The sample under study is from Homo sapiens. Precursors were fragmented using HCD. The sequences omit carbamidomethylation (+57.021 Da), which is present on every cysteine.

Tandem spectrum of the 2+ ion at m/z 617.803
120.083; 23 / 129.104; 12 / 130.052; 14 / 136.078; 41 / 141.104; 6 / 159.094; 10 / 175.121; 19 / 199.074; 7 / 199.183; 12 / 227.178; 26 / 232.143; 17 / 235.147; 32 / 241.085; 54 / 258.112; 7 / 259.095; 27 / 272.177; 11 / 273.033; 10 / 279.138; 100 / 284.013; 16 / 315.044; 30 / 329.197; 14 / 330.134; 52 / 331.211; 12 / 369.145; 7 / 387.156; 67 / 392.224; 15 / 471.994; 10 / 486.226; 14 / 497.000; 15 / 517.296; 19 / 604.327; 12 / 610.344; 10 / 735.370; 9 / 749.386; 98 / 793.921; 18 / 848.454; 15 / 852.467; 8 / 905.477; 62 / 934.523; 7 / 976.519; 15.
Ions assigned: 175.121 y1; 232.143 y2; 331.211 y3; 517.296 y4; 749.386 y6; 848.454 y7; 905.477 y8; 976.519 y9; 130.052 b1; 259.095 b2; 330.134 b3; 387.156 b4; 486.226 b5; 241.085 b2-18; 369.145 b4-18; 258.112 int(EAG); 159.094 imm W
Peptide call: (+42.01)-SEAGVMTWVGR [99%]
Chemical formula: C53H83N15O17S
Cleavages seen: 9 of 10
Species: Homo sapiens
Neutral mass: 1233.591 Da
Order not shown by the fragments: M6-T7